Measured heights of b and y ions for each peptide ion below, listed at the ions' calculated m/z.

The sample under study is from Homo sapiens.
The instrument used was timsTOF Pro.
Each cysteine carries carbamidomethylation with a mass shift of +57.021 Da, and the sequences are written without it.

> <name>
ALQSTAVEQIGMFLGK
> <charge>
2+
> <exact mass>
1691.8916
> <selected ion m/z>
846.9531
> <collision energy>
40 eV
M/Z	INTENSITY	label
313.187	46	b3
317.218	79	y3
400.219	49	b4
464.287	54	y4
501.267	34	b5
572.304	41	b6
595.327	51	y5
652.349	49	y6
765.433	51	y7
800.415	50	b8
893.491	100	y8
928.473	31	b9
1022.534	53	y9
1041.557	87	b10
1121.602	41	y10
1192.639	33	y11
1293.687	20	y12
1380.719	38	y13

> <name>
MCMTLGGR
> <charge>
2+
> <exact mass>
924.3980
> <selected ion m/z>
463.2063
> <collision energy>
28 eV
M/Z	INTENSITY	label
289.162	28	y3
292.078	23	b2
402.246	27	y4
503.294	100	y5
634.334	77	y6
794.365	71	y7

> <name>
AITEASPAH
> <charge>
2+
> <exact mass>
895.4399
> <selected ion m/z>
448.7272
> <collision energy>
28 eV
M/Z	INTENSITY	label
286.176	49	b3
324.167	60	y3
411.199	100	y4
482.236	24	y5
611.278	45	y6
712.326	59	y7
825.410	41	y8

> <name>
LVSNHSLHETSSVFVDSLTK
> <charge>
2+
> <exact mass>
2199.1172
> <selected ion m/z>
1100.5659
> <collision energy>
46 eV
M/Z	INTENSITY	label
448.277	97	y4
551.294	93	b5
563.304	49	y5
638.326	12	b6
809.440	92	y7
908.509	100	y8
1017.511	93	b9
1449.722	91	y13

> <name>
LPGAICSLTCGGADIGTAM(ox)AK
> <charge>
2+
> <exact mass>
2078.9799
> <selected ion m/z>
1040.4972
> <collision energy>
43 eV
M/Z	INTENSITY	label
339.203	69	b4
594.292	48	y6
612.317	76	b6
699.349	71	b7
707.376	18	y7
812.433	65	b8
913.481	28	b9
1468.677	83	y15
1628.708	100	y16

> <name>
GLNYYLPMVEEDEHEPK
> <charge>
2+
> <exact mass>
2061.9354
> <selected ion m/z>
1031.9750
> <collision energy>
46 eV
M/Z	INTENSITY	label
285.156	84	b3
611.282	42	b5
639.310	100	y5
724.366	38	b6
1012.422	51	y8
1051.528	62	b9
1339.583	77	y11

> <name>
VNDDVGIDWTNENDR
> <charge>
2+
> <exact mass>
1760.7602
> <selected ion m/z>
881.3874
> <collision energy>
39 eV
M/Z	INTENSITY	label
329.146	77	b3
444.173	84	b4
533.231	74	y4
543.241	60	b5
600.262	98	b6
647.274	82	y5
713.346	59	b7
748.322	94	y6
828.373	63	b8
934.401	90	y7
1014.453	72	b9
1049.428	48	y8
1162.512	65	y9
1219.534	31	y10
1229.543	64	b11
1318.602	100	y11
1433.629	61	y12

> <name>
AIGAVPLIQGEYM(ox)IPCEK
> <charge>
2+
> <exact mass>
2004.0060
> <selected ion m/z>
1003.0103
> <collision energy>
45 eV
M/Z	INTENSITY	label
242.150	42	b3
276.155	17	y2
313.187	39	b4
412.255	88	b5
436.186	27	y3
509.308	14	b6
533.239	98	y4
622.392	20	b7
646.323	13	y5
735.476	100	b8
793.358	35	y6
863.535	34	b9
920.556	15	b10
956.422	50	y7
1049.599	19	b11
1085.464	24	y8
1142.486	25	y9
1212.662	5	b12
1270.544	23	y10
1383.628	17	y11
1472.782	16	b14
1593.765	33	y13

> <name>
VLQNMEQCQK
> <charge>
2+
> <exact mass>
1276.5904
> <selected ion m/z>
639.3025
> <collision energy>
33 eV
M/Z	INTENSITY	label
435.202	74	y3
563.261	65	y4
692.303	42	y5
715.344	100	b6
823.344	56	y6
937.387	79	y7
1065.445	88	y8